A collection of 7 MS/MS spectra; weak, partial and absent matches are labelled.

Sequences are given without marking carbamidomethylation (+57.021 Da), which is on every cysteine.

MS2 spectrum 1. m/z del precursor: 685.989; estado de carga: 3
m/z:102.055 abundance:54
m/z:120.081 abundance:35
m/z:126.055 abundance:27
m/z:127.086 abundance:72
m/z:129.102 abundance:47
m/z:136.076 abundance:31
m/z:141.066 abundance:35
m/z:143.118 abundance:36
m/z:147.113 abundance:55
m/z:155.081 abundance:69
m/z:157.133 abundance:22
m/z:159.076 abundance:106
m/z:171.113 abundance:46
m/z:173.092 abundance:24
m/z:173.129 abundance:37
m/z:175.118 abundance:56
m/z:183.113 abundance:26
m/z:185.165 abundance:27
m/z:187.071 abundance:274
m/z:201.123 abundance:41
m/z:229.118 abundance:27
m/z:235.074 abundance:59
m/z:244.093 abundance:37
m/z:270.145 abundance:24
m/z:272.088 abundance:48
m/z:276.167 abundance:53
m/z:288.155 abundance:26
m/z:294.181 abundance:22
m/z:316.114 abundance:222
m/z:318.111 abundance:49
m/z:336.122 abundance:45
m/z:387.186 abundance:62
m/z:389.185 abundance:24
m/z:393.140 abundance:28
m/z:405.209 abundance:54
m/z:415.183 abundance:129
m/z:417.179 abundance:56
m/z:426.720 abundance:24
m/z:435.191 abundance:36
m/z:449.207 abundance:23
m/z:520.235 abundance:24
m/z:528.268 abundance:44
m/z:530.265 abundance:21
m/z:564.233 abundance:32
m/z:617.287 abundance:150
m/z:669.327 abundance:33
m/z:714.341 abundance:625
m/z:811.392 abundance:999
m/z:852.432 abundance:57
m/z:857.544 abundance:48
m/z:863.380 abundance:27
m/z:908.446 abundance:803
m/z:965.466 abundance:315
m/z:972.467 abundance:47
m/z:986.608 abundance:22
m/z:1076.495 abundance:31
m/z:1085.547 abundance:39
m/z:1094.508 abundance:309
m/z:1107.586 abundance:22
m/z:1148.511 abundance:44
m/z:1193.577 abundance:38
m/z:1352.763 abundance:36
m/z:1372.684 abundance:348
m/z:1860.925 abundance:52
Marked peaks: 175.118 is y1+ | 405.209 is y3+ | 520.235 is y4+ | 617.287 is y5+ | 714.341 is y6+ | 811.392 is y7+ | 908.446 is y8+ | 965.466 is y9+ | 1094.508 is y10+ | 1193.577 is y11+ | 187.071 is b2+ | 316.114 is b3+ | 415.183 is b4+ | 528.268 is b5+ | 863.380 is b8+ | 1148.511 is b11+ | 1076.495 is y10-H2O+ | 159.076 is a2+ | 387.186 is a4+ | 127.086 is internal-GP-CO | 155.081 is internal-GP | 173.129 is internal-IS-CO | 183.113 is internal-IS-H2O | 201.123 is internal-IS | 229.118 is internal-EV | 235.074 is internal-SM[+15.9949] | 318.111 is internal-SM[+15.9949]T-H2O | 336.122 is internal-SM[+15.9949]T | 435.191 is internal-SM[+15.9949]TV | 449.207 is internal-ISM[+15.9949]T | 102.055 is immonium E
Interpretation: GEEVISM[+15.9949]TVEGPPPPDE[+14.0157]SR
Reliability: 0.50
Precursor neutral mass: 2054.945 Da

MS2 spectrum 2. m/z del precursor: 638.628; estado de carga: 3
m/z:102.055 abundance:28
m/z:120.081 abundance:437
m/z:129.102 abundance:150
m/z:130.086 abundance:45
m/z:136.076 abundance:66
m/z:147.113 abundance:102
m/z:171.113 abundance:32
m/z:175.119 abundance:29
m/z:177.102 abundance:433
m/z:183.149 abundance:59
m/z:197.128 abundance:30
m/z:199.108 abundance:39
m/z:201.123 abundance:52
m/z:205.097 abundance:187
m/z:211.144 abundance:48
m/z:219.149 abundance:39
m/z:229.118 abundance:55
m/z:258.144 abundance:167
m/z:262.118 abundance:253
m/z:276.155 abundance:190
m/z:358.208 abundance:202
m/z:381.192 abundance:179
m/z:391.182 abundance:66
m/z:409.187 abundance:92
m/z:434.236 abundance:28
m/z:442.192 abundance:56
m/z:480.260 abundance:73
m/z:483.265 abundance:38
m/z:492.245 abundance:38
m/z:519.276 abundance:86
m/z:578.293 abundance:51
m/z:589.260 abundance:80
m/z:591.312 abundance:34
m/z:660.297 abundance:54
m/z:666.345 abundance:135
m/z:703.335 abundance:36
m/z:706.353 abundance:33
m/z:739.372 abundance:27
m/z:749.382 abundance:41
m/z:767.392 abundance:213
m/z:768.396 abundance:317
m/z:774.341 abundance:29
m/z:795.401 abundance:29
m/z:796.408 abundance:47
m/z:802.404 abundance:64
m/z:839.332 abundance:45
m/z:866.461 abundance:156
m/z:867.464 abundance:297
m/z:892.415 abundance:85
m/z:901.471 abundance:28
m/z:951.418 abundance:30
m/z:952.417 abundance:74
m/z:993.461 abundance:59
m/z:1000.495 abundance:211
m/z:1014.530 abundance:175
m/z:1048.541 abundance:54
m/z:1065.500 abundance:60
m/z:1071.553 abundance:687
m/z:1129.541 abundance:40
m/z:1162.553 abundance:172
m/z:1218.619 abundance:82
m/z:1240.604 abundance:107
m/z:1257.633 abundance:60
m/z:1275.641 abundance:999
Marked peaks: 147.113 is y1+ | 358.208 is y4+ | 578.293 is y6+ | 706.353 is y7+ | 892.415 is y9+ | 993.461 is y10+ | 199.108 is b2+ | 442.192 is b4+ | 589.260 is b5+ | 660.297 is b6+ | 774.341 is b7+ | 129.102 is y1-H2O+ | 130.086 is y1-NH3+ | 171.113 is a2+ | 102.055 is immonium E | 120.081 is immonium F | 136.076 is immonium Y
Interpretation: [+26.0157]-TAENFANFTGEQGYPGGK
Reliability: 0.70
Precursor neutral mass: 1912.862 Da

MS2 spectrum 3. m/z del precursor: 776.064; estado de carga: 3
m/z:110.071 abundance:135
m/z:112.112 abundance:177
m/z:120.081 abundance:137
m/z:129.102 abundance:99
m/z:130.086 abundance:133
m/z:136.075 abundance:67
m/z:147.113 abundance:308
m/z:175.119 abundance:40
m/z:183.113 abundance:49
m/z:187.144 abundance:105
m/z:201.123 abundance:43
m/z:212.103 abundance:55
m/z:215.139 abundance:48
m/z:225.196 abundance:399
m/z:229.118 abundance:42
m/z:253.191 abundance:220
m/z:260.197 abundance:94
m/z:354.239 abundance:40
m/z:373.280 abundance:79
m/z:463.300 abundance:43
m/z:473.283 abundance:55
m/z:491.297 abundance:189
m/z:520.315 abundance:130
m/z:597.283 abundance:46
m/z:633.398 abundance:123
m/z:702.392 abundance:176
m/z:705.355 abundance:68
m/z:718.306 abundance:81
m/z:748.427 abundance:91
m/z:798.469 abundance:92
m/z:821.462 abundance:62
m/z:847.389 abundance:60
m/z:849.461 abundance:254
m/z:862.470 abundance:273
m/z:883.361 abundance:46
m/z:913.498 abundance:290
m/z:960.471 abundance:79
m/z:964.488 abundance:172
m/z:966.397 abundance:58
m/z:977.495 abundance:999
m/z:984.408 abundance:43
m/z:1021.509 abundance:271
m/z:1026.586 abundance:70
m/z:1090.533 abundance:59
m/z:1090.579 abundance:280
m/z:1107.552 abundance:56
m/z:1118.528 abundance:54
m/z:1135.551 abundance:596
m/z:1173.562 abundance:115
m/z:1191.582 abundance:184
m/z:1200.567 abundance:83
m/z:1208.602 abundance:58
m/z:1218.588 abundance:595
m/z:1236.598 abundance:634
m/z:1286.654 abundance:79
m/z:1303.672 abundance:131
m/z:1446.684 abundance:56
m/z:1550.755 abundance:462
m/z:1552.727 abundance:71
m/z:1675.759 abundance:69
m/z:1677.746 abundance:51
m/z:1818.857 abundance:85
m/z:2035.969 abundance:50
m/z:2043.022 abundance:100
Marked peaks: 147.113 is y1+ | 260.197 is y2+ | 373.280 is y3+ | 187.144 is y3++ | 1236.598 is y10+ | 1303.672 is b11+ | 1090.533 is b18++ | 129.102 is y1-H2O+ | 130.086 is y1-NH3+ | 1218.588 is y10-H2O+ | 1286.654 is b11-NH3+ | 847.389 is b14-NH3++ | 136.075 is immonium Y
Interpretation: SQARKNIQ[+0.9840]YNVEDYENIIK
Reliability: 0.25
Close rivals: SQARKN[+0.9840]IQYNVEDYENIIK (0.05)
Precursor neutral mass: 2325.170 Da

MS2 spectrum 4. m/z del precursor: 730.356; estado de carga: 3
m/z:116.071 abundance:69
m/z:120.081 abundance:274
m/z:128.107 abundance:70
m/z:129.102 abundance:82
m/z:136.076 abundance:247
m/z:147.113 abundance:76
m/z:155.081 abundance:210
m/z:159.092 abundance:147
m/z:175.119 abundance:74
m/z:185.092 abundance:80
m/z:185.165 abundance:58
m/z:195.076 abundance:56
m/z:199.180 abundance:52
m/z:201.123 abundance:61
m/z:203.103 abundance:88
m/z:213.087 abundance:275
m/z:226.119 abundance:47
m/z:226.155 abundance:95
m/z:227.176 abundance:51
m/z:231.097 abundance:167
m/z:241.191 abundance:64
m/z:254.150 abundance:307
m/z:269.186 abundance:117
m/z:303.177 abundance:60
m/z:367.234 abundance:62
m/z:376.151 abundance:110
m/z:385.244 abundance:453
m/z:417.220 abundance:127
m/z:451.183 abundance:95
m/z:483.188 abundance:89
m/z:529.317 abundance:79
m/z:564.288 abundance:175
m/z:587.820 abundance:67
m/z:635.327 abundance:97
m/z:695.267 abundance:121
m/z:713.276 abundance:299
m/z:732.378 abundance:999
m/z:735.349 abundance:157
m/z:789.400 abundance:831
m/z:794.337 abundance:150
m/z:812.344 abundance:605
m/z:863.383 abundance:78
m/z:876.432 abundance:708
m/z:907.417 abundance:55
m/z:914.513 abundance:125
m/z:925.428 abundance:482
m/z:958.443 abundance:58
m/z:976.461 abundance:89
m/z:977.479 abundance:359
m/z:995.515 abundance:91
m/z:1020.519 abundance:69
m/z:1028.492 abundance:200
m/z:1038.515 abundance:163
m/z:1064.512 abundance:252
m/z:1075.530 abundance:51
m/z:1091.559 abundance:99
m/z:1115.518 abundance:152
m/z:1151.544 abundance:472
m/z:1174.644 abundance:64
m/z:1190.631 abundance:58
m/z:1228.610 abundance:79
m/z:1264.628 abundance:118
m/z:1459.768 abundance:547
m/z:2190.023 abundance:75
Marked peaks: 175.119 is y1+ | 303.177 is y3+ | 417.220 is y4+ | 564.288 is y5+ | 635.327 is y6+ | 732.378 is y7+ | 789.400 is y8+ | 876.432 is y9+ | 977.479 is y10+ | 1064.512 is y11+ | 1151.544 is y12+ | 1264.628 is y13+ | 231.097 is b2+ | 451.183 is b4+ | 713.276 is b6+ | 812.344 is b7+ | 925.428 is b8+ | 1038.515 is b9+ | 213.087 is b2-H2O+ | 376.151 is b3-H2O+ | 695.267 is b6-H2O+ | 794.337 is b7-H2O+ | 907.417 is b8-H2O+ | 116.071 is a1+ | 203.103 is a2+ | 155.081 is internal-GP | 199.180 is internal-LL-CO | 201.123 is internal-LS | 226.119 is internal-GPA | 227.176 is internal-LL | 483.188 is internal-YGFD | 120.081 is immonium F | 136.076 is immonium Y
Interpretation: [+42.0106]-TSYGFDVLLSSTSGPAFNAGR
Reliability: 0.75
Precursor neutral mass: 2188.046 Da

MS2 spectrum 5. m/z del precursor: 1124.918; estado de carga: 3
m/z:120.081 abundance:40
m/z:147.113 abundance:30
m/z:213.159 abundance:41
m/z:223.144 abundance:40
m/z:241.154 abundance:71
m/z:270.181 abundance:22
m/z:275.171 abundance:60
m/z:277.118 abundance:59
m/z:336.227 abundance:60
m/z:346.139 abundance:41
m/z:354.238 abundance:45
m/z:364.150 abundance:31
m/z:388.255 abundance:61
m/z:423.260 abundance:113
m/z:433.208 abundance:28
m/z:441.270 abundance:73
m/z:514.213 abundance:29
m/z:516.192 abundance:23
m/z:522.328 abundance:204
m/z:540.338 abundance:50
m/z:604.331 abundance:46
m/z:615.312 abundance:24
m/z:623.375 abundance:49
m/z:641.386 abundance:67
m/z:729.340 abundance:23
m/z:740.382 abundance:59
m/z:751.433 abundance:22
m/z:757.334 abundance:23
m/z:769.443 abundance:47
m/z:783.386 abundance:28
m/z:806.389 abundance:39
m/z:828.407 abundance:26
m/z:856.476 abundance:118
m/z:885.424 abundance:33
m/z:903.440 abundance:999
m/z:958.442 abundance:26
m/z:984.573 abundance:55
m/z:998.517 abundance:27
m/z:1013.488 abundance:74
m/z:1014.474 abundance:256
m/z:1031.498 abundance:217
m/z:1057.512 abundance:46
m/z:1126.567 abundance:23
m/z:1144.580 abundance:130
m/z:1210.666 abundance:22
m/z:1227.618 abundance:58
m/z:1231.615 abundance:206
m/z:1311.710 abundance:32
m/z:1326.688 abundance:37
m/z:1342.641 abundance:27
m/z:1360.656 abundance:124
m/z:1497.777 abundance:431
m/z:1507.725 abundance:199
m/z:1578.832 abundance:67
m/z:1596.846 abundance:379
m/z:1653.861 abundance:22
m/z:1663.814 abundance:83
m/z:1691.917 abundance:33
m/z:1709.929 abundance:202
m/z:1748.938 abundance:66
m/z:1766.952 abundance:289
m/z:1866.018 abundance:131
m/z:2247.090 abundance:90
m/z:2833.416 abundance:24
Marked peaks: 147.113 is y1+ | 275.171 is y3+ | 388.255 is y4+ | 604.331 is y6+ | 806.389 is y8+ | 903.440 is y9+ | 1031.498 is y10+ | 1144.580 is y11+ | 1231.615 is y12+ | 1360.656 is y13+ | 1507.725 is y14+ | 1663.814 is y16+ | 2833.416 is y27+ | 241.154 is b2+ | 354.238 is b3+ | 441.270 is b4+ | 540.338 is b5+ | 641.386 is b6+ | 769.443 is b7+ | 856.476 is b8+ | 984.573 is b9+ | 1210.666 is b11+ | 1311.710 is b12+ | 1497.777 is b14+ | 1596.846 is b15+ | 1709.929 is b16+ | 1766.952 is b17+ | 1866.018 is b18+ | 885.424 is y9-H2O+ | 1013.488 is y10-H2O+ | 1014.474 is y10-NH3+ | 1126.567 is y11-H2O+ | 1342.641 is y13-H2O+ | 223.144 is b2-H2O+ | 336.227 is b3-H2O+ | 423.260 is b4-H2O+ | 522.328 is b5-H2O+ | 623.375 is b6-H2O+ | 751.433 is b7-H2O+ | 740.382 is b14-H2O++ | 1578.832 is b15-H2O+ | 1691.917 is b16-H2O+ | 1748.938 is b17-H2O+ | 213.159 is a2+ | 270.181 is internal-VIG | 277.118 is internal-FE | 346.139 is internal-FES-H2O | 364.150 is internal-FES | 433.208 is internal-GVFE | 514.213 is internal-PETGE | 516.192 is internal-PSDTD | 120.081 is immonium F
Interpretation: [+26.0157]-ITLSVTQSKPETGEVIGVFESIQPSDTDLGAK
Reliability: 0.90
Precursor neutral mass: 3371.732 Da

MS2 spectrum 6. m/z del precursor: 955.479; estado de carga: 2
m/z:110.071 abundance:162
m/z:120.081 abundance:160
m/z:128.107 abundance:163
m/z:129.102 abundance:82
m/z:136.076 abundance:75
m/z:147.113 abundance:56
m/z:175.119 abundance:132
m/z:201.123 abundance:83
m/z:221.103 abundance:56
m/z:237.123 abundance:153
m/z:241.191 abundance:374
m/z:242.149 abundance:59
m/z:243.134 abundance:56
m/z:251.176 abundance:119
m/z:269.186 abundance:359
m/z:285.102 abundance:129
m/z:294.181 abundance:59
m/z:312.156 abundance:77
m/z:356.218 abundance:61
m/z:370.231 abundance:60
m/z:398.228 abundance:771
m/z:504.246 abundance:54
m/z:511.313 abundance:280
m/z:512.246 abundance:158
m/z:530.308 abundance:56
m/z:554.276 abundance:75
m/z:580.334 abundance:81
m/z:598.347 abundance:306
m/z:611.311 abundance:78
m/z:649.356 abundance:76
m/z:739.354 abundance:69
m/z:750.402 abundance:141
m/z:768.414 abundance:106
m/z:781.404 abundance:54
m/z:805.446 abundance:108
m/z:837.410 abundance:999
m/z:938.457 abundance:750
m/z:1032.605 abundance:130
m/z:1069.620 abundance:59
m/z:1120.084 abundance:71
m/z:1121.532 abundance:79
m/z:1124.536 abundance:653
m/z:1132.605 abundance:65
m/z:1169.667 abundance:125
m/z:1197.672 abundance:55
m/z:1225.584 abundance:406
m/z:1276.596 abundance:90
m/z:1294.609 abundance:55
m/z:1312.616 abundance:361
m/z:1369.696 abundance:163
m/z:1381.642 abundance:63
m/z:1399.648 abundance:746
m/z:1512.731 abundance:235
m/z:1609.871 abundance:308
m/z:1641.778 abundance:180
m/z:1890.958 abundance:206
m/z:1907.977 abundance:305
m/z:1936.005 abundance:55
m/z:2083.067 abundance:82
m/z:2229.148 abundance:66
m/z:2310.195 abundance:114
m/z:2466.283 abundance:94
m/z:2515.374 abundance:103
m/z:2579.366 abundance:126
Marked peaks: 175.119 is y1+ | 512.246 is y4+ | 611.311 is y5+ | 837.410 is y7+ | 938.457 is y8+ | 1124.536 is y9+ | 1225.584 is y10+ | 1312.616 is y11+ | 1399.648 is y12+ | 1512.731 is y13+ | 1641.778 is y14+ | 269.186 is b2+ | 398.228 is b3+ | 511.313 is b4+ | 598.347 is b5+ | 1294.609 is y11-H2O+ | 1381.642 is y12-H2O+ | 251.176 is b2-H2O+ | 580.334 is b5-H2O+ | 768.414 is b7-H2O+ | 128.107 is a1+ | 241.191 is a2+ | 370.231 is a3+ | 201.123 is internal-LS | 243.134 is internal-LE | 356.218 is internal-LEL | 136.076 is immonium Y
Interpretation: [+42.0106]-LLELSSTWTPEVSSYR
Reliability: 0.75
Precursor neutral mass: 1908.943 Da

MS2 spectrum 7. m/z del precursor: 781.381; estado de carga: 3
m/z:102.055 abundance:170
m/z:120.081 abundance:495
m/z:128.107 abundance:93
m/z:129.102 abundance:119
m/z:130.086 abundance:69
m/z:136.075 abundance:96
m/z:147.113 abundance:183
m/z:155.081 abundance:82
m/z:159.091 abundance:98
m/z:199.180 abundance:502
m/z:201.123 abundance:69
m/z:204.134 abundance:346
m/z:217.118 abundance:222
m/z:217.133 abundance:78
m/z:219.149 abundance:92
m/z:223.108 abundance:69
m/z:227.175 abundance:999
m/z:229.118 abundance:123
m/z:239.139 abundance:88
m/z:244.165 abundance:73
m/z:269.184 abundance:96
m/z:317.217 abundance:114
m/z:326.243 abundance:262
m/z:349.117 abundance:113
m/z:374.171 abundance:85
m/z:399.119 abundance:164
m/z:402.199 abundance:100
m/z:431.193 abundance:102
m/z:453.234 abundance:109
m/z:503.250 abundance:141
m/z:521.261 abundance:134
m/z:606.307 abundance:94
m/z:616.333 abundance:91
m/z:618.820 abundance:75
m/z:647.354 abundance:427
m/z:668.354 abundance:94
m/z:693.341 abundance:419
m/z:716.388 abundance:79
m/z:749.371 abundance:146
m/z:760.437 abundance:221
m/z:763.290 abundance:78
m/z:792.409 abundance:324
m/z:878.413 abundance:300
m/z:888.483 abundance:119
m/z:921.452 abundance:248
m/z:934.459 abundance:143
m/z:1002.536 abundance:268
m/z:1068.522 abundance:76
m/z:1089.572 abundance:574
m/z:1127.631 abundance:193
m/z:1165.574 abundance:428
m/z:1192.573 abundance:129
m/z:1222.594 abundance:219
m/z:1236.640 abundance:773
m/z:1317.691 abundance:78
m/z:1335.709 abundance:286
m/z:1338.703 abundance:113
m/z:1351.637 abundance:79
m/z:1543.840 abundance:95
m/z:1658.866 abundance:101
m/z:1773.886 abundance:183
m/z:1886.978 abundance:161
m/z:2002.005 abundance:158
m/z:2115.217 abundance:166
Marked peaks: 147.113 is y1+ | 606.307 is y6+ | 693.341 is y7+ | 792.409 is y8+ | 921.452 is y9+ | 1068.522 is y10+ | 1165.574 is y11+ | 1222.594 is y12+ | 1351.637 is y13+ | 521.261 is b4+ | 749.371 is b6+ | 878.413 is b7+ | 129.102 is y1-H2O+ | 130.086 is y1-NH3+ | 239.139 is b2-H2O+ | 402.199 is b3-H2O+ | 503.250 is b4-H2O+ | 616.333 is b5-H2O+ | 128.107 is a1+ | 374.171 is internal-PFE | 431.193 is internal-EGPF | 102.055 is immonium E | 120.081 is immonium F | 136.075 is immonium Y
Interpretation: [+42.0106]-LTYTLDEIEGPFEVSSDGTVK
Reliability: 0.85
Precursor neutral mass: 2341.121 Da

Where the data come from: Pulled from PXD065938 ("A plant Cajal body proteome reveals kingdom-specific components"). Sampled organism(s): Nicotiana benthamiana. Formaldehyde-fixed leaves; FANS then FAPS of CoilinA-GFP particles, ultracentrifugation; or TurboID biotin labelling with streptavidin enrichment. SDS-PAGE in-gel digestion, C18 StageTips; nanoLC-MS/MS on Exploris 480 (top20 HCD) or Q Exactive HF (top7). For digestion, trypsin was used. The peak lists were processed by MaxQuant, which moves fragments of known charge to their 1+ m/z.